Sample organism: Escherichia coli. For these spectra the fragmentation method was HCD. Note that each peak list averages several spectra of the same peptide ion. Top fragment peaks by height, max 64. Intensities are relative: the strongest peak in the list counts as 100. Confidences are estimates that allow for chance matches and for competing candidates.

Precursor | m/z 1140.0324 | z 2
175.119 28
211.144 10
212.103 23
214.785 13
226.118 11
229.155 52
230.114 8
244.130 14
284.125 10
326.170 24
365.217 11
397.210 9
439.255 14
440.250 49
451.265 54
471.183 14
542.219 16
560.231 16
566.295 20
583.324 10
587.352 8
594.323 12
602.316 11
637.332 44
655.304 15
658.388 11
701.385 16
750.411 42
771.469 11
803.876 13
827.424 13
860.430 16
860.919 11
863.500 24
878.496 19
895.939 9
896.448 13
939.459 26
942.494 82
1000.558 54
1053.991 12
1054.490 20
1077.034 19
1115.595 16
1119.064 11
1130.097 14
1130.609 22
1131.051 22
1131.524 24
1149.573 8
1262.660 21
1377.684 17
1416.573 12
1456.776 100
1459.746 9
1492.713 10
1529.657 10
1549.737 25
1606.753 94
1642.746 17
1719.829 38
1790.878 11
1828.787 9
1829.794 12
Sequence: ATGGDSALGGDDFDHLLADYIR (confidence 99%)
Mods: none | Monoisotopic mass: 2278.0502 Da | Share of listed intensity explained: 57% | Bond coverage: 18 of 21
Labelled peaks:
175.12	y1
212.10	b3-H2O
230.11	b3
451.27	y3
471.18	b6-H2O
542.22	b7-H2O
560.23	b7
566.30	y4
637.33	y5
655.30	b8-H2O
750.41	y6
803.88	y14++
860.43	y15++
860.92	y15++ isotope
863.50	y7
895.94	y16++
896.45	y16++ isotope
939.46	y17++
1000.56	y8
1053.99	y20++
1054.49	y20++ isotope
1115.60	y9
1131.52	parent-NH3++
1262.66	y10
1377.68	y11
1416.57	b15
1492.71	y12
1529.66	b16
1549.74	y13
1606.75	y14
1642.75	b17
1719.83	y15
1790.88	y16
1828.79	b19
1829.79	b19 isotope